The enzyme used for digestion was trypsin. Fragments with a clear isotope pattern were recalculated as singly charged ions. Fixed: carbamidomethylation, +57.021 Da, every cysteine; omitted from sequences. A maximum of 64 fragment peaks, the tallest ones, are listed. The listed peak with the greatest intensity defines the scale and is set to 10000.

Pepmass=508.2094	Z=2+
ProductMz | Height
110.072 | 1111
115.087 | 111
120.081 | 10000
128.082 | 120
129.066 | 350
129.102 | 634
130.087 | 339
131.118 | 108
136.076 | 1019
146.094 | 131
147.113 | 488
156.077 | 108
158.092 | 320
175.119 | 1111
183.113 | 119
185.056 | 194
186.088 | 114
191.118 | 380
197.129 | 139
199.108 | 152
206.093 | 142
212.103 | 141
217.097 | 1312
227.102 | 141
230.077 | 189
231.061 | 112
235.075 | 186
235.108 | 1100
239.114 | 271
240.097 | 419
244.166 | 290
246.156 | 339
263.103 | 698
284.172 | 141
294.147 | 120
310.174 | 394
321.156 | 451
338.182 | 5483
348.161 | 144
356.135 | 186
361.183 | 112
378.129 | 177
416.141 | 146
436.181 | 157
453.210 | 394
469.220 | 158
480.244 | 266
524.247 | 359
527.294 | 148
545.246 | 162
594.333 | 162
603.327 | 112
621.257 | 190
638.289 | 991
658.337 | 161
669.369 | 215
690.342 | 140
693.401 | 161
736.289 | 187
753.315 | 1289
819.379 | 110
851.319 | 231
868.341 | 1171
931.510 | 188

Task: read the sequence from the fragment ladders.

The 2+ precursor at m/z 508.2094 corresponds to a neutral mass of 1014.404 Da.

y-ion ladder, read starting at the C-terminus, from H2O plus a proton (19.018):
y1 175.119: +156.101 = R
y2 338.182: +163.063 = Y
y3 453.210: +115.028 = D
y4 524.247: +71.037 = A
y5 638.289: +114.042 = N
y6 753.315: +115.026 = D
y7 868.341: +115.026 = D
From the last y ion to the whole peptide (MH+): 147.07 = F

Series: b; read from: N-terminus; start: a proton (1.007):
b2 263.103: +262.096 = a gap consistent with D + F, or M + M
b3 378.129: +115.026 = D

The matching peptide is FDDNADYR; 1014.404 Da is its calculated mass.

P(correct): 99%
What each peak is: 120.081 -> F immonium; 136.076 -> Y immonium; 158.092 -> y1-NH3; 175.119 -> y1; 186.088 -> int NA; 230.077 -> int DN; 231.061 -> int DD; 235.108 -> a2; 263.103 -> b2; 321.156 -> y2-NH3; 338.182 -> y2; 378.129 -> b3; 416.141 -> int DDNA; 436.181 -> y3-NH3; 453.210 -> y3; 524.247 -> y4; 621.257 -> y5-NH3; 638.289 -> y5; 736.289 -> y6-NH3; 753.315 -> y6; 851.319 -> y7-NH3; 868.341 -> y7